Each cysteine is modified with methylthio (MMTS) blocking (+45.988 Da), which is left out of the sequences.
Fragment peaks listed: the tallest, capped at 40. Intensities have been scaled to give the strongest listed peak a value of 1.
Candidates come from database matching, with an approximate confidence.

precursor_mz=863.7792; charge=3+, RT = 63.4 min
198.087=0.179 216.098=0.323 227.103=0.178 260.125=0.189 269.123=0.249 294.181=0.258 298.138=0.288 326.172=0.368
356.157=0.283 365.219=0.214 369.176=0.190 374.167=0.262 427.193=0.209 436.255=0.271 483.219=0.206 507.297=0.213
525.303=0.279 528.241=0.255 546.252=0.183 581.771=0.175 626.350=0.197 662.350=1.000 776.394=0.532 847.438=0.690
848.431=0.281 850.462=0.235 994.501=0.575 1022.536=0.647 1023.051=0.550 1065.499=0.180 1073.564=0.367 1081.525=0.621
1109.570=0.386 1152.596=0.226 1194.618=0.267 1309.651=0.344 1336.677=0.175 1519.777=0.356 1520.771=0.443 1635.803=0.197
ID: ASQSATPAIKDPLDLSFANPEAAFK
Assignment confidence: near certain
Lower-ranked matches: none close
Elemental formula: C116H181N29O38; Calculated mass: 2588.3122 Da; Error: +1.4 ppm; Explained intensity: 74%; From protein: Proline dehydrogenase (LOC103516289, A0A3Q0J7U8); Position in protein: 60-84; Taxon: Diaphorina citri; Measured neutral mass: 2588.316 Da; Cleavage: one end was not made by the enzyme; Stretches of unproven order: A1-S4, A5-T6, P7-D11, P12-L13, P20-E21, F24-K25
Explained peaks: y6 662.350, y8 847.438, y19^2 1022.536, y10 1081.525, y9 994.501, y7 776.394, y14 isotope 1520.771, DPL internal 326.172, y14 1519.777, y12 1309.651, SQ internal 216.098, PEA internal 298.138, b4-H2O 356.157, PAIKD internal 525.303, y4 436.255, y11 1194.618, b4 374.167, y2 294.181, b6-H2O 528.241, b3-H2O 269.123, y3 365.219, b5-H2O 427.193, PEAA internal 369.176, SAT internal 260.125, b6 546.252, SQ-H2O internal 198.087, PE internal 227.103

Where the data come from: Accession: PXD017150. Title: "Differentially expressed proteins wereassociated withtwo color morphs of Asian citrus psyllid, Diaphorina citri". The sample derives from Diaphorina citri. Digestion enzyme: trypsin. Instrument: Q Exactive.